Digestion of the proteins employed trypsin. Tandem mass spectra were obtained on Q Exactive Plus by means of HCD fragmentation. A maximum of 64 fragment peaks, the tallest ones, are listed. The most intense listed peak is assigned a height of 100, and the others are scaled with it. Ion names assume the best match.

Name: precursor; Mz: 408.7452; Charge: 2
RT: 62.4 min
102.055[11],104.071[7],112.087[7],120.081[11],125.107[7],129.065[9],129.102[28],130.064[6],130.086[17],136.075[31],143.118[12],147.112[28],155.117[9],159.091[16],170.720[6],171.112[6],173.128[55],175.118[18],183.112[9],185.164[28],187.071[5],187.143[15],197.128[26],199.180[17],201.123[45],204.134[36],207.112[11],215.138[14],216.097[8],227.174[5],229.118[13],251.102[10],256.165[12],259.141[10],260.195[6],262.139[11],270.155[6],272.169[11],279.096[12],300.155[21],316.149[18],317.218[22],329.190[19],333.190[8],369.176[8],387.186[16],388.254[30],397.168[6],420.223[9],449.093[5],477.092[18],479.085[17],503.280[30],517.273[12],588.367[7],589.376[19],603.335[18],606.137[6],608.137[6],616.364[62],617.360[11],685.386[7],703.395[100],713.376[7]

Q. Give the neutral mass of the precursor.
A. 815.476 Da, the result of (m/z minus 1.00728) times 2.

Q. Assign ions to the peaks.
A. 147.112: y1, 204.134: y2, 317.218: y3, 388.254: y4, 503.280: y5, 616.364: y6, 703.395: y7, 201.123: b2, 129.102: y1-H2O, 130.086: y1-NH3, 685.386: y7-H2O, 183.112: b2-H2O, 173.128: a2, 143.118: internal LG-CO, 171.112: internal LG, 187.071: internal DA, 229.118: internal LD, 300.155: internal LDA, 316.149: internal SLD, 387.186: internal SLDA

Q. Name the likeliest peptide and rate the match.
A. LSLDALGK (confidence 99%)

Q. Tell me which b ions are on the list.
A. b2.